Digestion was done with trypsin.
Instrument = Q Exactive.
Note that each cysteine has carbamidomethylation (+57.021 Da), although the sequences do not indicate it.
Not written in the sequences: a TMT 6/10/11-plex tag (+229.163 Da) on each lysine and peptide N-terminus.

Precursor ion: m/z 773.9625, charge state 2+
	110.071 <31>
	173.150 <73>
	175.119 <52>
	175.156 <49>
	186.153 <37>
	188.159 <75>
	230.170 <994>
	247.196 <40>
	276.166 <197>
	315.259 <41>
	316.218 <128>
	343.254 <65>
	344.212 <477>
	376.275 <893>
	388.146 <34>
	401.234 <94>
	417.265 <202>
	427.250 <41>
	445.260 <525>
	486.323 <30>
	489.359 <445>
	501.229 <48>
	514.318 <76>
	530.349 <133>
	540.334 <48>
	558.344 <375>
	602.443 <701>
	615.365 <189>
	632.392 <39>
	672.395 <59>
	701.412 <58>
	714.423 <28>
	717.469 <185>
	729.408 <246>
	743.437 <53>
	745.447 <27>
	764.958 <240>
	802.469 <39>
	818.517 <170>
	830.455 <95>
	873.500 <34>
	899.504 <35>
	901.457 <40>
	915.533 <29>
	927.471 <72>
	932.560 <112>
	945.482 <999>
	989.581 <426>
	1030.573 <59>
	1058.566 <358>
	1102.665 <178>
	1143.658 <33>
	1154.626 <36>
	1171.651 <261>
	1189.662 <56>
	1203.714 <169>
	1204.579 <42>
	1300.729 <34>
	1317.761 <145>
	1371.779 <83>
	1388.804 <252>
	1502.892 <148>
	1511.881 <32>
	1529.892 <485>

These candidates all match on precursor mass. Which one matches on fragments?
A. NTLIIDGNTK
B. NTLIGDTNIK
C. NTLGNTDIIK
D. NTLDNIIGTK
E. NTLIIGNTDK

C - NTLGNTDIIK. Per candidate, the matched b and y ions number 8 for A, 10 for B, 18 for C, 8 for D and 8 for E.

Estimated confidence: very high, 99%
Labelled peaks:
ion	m/z
y1	376.28
y2	489.36
y3	602.44
y4	717.47
y5	818.52
y6	932.56
y7	989.58
y8	1102.67
y9	1203.71
b1	344.21
b2	445.26
b3	558.34
b4	615.37
b5	729.41
b6	830.46
b7	945.48
b8	1058.57
b9	1171.65
y6-17	915.53
b2-18	427.25
b3-18	540.33
b7-18	927.47
b9-17	1154.63
a1	316.22
a2	417.27
a3	530.35
a5	701.41
a8	1030.57
a9	1143.66
p-18^2+	764.96
internal GNTD	388.15
tag ion	230.17